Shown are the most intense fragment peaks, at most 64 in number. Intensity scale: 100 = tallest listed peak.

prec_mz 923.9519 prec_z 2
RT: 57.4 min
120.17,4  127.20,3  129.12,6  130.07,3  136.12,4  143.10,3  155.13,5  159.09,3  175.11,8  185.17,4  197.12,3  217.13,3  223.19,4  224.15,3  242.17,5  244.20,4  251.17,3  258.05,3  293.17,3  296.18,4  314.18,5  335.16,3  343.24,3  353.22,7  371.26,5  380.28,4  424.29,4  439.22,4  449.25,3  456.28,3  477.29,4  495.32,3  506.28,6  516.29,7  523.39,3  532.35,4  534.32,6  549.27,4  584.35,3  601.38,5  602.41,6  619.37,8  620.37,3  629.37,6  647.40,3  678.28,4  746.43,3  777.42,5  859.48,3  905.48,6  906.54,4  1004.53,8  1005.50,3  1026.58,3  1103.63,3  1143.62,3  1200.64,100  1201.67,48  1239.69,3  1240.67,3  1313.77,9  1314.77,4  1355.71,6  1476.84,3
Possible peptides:
1) GPSEYIPVVQVEVC(cam)DR [confident]
Mods: carbamidomethylation on C14
Formula: C80H127N21O27S
Error: -2.1 ppm
Bond coverage: 12 of 15
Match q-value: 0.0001
Ion assignments:
120.17,4[none]  127.20,3[a(2)+]  129.12,6[none]  130.07,3[none]  136.12,4[immonium Y]  143.10,3[none]  155.13,5[b(2)+]  159.09,3[none]  175.11,8[y(1)+]  185.17,4[none]  197.12,3[none]  217.13,3[none]  223.19,4[none]  224.15,3[none]  242.17,5[b(3)+]  244.20,4[none]  251.17,3[none]  258.05,3[none]  293.17,3[none]  296.18,4[none]  314.18,5[none]  335.16,3[none]  343.24,3[a(4)+]  353.22,7[b(4)-H2O+]  371.26,5[b(4)+]  380.28,4[none]  424.29,4[none]  439.22,4[none]  449.25,3[none]  456.28,3[none]  477.29,4[none]  495.32,3[none]  506.28,6[a(5)+]  516.29,7[b(5)-H2O+]  523.39,3[none]  532.35,4[y(4)-NH3+]  534.32,6[b(5)+]  549.27,4[y(4)+]  584.35,3[none]  601.38,5[none]  602.41,6[none]  619.37,8[a(6)+]  620.37,3[none]  629.37,6[b(6)-H2O+]  647.40,3[b(6)+]  678.28,4[y(5)+]  746.43,3[none]  777.42,5[y(6)+]  859.48,3[none]  905.48,6[y(7)+]  906.54,4[y(7)+ isotope]  1004.53,8[y(8)+]  1005.50,3[y(8)+ isotope]  1026.58,3[none]  1103.63,3[y(9)+]  1143.62,3[none]  1200.64,100[y(10)+]  1201.67,48[y(10)+ isotope]  1239.69,3[none]  1240.67,3[none]  1313.77,9[y(11)+]  1314.77,4[y(11)+ isotope]  1355.71,6[none]  1476.84,3[y(12)+]

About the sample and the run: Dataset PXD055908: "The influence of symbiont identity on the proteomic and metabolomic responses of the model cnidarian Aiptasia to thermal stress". Species of origin: Exaiptasia diaphana. Recorded for this sample: material: host tissue fraction (symbionts removed). The proteins were cleaved with trypsin. Instrument used: Orbitrap Fusion Lumos. Fragmentation used: HCD. Fragment m/z values are accurate only to about 0.5.